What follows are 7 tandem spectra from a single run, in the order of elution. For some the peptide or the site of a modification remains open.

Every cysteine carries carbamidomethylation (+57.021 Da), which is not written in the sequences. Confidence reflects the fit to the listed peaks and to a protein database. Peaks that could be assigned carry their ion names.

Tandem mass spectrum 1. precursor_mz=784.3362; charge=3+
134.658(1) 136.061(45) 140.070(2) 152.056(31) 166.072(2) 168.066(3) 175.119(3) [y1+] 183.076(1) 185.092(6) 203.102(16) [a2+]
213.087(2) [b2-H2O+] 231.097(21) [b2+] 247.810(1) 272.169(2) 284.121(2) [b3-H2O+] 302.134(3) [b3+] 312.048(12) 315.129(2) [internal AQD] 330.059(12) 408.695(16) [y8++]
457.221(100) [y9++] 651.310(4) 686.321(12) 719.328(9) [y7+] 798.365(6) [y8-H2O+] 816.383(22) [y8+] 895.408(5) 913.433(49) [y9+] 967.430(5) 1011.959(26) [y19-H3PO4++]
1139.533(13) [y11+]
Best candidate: TEAQDLCRAS(+79.97)PEPPGPESSSR
Estimated probability: 90%
Modifications: phosphorylation on S10
Chemical formula: C91H148N29O40PS
Theoretical neutral mass: 2349.9897 Da
Protein's organism: Homo sapiens
Stretches of unproven order: T1-E2, Q4-S10, P11-E12, G15-S20

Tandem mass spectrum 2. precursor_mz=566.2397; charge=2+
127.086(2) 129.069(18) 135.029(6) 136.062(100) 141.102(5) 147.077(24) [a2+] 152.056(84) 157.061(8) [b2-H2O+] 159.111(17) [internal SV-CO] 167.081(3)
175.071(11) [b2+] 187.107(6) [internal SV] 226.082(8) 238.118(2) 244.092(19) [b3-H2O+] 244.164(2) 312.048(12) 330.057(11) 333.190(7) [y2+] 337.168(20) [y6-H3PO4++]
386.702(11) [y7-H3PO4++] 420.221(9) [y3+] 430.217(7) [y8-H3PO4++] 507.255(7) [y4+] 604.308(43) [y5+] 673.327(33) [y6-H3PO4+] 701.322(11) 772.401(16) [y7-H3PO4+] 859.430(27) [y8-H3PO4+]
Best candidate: SSSVS(+79.97)PSSWK
Estimated probability: 99%
Modifications: phosphorylation on S5
Chemical formula: C45H71N12O20P
Theoretical neutral mass: 1130.4645 Da
Protein's organism: Homo sapiens
Stretches of unproven order: S3-S5, W9-K10

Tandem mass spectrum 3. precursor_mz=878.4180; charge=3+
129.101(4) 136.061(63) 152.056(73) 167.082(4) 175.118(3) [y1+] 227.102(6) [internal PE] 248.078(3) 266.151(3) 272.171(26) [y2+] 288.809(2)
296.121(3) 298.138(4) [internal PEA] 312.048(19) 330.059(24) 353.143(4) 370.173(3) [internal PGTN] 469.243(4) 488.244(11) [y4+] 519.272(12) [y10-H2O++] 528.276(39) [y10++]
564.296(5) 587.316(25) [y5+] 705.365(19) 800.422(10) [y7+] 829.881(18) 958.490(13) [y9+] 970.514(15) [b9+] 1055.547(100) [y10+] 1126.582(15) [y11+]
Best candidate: KELQAEATVSGS(+79.97)PEAPGTNVVSEPR
Estimated probability: 80%
Lower-ranked matches: KELQAEATVS(+79.97)GSPEAPGTNVVSEPR, probability 5%
The doubt is over which residue is modified.
Protein's organism: Homo sapiens

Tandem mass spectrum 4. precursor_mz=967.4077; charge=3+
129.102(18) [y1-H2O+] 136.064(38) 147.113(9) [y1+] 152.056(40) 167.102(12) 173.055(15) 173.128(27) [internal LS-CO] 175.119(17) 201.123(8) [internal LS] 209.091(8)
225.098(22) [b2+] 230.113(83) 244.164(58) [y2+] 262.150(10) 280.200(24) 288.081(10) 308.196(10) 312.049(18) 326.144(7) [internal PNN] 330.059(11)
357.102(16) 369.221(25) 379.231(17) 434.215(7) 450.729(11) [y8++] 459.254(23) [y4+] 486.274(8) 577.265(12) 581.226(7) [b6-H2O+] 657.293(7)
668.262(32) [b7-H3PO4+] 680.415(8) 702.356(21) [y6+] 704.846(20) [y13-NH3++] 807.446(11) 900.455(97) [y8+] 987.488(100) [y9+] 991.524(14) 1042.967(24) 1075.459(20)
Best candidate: SHSESAS(+79.97)PSALSSS(+79.97)PNNLSPTGWSQPK
Estimated probability: 25%
Lower-ranked matches: SHSESAS(+79.97)PS(+79.97)ALSSSPNNLSPTGWSQPK, probability 10%; SHSESAS(+79.97)PSALS(+79.97)SSPNNLSPTGWSQPK, probability 10%; SHSESAS(+79.97)PSALSS(+79.97)SPNNLSPTGWSQPK, probability 10%
The doubt is over which residue is modified.

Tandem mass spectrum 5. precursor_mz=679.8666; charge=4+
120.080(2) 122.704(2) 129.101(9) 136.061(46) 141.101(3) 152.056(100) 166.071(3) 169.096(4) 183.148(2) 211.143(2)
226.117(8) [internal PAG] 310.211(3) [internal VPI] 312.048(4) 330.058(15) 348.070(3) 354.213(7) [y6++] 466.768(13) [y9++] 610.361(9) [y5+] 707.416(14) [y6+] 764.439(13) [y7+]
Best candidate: SKS(+79.97)PPKVPIVIQDDSLPAGPPPQIR
Estimated probability: 35%
Lower-ranked matches: S(+79.97)KSPPKVPIVIQDDSLPAGPPPQIR, probability 15%; SKSPPKVPIVIQDDS(+79.97)LPAGPPPQIR, probability 10%
The doubt is over which residue is modified.

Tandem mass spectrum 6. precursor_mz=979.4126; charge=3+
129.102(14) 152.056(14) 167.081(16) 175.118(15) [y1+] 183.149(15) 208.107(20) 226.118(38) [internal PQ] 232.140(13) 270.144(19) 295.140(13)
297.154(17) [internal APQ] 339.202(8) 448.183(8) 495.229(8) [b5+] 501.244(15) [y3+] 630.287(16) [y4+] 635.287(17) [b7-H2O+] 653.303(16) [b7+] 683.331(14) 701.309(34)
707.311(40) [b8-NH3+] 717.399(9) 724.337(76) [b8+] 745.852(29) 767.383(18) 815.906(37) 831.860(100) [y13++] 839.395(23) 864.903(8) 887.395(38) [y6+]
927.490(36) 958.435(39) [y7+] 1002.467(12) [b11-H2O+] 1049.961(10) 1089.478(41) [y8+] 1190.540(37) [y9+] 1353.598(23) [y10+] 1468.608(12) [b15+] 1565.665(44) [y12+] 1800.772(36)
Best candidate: QSHAASAAPQASS(+79.97)PPDYTMAWAEYYR
Estimated probability: 75%
Lower-ranked matches: QSHAASAAPQAS(+79.97)SPPDYTMAWAEYYR, probability 25%
The doubt is over which residue is modified.
Protein's organism: Homo sapiens

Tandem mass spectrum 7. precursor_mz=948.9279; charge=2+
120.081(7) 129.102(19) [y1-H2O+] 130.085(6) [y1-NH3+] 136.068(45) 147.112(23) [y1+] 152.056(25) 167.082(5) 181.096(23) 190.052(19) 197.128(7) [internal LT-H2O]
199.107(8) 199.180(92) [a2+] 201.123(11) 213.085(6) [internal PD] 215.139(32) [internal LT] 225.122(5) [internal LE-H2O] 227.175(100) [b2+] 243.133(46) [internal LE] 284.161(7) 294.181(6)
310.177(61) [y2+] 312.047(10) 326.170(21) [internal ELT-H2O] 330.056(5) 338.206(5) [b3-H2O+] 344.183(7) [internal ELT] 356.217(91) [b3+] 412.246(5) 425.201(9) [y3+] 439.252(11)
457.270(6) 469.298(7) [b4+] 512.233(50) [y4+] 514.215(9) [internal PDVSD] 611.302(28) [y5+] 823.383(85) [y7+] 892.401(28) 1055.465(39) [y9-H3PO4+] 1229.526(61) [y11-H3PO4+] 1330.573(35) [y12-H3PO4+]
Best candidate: LLELTSSYS(+79.97)PDVSDYK
Estimated probability: 95%
Modifications: phosphorylation on S9
Chemical formula: C81H126N17O33P
Theoretical neutral mass: 1895.8442 Da
Protein's organism: Homo sapiens
Stretches of unproven order: T5-S9, P10-D11

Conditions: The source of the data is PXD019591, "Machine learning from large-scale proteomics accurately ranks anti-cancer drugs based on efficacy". Species sampled: Homo sapiens. Sample details: material: cancer cell line. Cleavage enzyme: trypsin. Instrument for these spectra: Q Exactive Plus.